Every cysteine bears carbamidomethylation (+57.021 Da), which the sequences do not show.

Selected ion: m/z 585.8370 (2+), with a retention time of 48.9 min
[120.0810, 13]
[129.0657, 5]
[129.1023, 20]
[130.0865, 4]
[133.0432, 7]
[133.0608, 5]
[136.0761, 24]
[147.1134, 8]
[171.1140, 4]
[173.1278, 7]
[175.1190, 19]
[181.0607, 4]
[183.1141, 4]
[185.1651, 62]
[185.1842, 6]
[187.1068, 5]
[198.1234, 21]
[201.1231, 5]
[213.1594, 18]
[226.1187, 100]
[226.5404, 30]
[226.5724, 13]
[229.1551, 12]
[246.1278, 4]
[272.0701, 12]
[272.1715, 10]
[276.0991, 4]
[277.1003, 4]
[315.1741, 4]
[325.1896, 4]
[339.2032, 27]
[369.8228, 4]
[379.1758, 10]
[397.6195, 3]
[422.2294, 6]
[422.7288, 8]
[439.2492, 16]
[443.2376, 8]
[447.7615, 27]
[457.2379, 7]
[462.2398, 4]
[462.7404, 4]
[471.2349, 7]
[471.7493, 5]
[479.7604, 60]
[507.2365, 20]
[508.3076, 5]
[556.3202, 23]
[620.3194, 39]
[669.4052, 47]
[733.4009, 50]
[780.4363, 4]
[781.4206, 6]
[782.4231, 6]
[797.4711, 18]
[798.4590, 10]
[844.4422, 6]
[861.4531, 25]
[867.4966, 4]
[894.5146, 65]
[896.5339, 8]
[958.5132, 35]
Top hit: IVPQIIQGM[Oxidation]R, 0.99
Modifications: oxidation on M9 | Calculated monoisotopic mass: 1169.6591 Da | Share of listed intensity explained: 54% | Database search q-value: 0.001 | Protein match: Glycine--tRNA ligase beta subunit (glyS, A0ABX5QR21) | Organism: Fervidobacterium changbaicum | Precursor neutral mass: 1169.659 Da | Residues whose order the peaks leave open: I1-V2, G8-M9
Ion assignments: 175.1190 y1; 379.1758 y3; 507.2365 y4; 620.3194 y5; 733.4009 y6; 861.4531 y7; 958.5132 y8; 479.7604 y8^2; 213.1594 b2; 443.2376 y4-CH4SO; 556.3202 y5-CH4SO; 669.4052 y6-CH4SO; 844.4422 y7-NH3; 894.5146 y8-CH4SO; 447.7615 y8-CH4SO^2; 185.1651 a2; 325.1896 int VPQ; 339.2032 int PQI

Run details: Material from Fervidobacterium changbaicum was analysed. Recorded for this sample: strain: CBS-1; genome: CP026721. Proteolysis was carried out with trypsin. Measured on Orbitrap Exploris 480.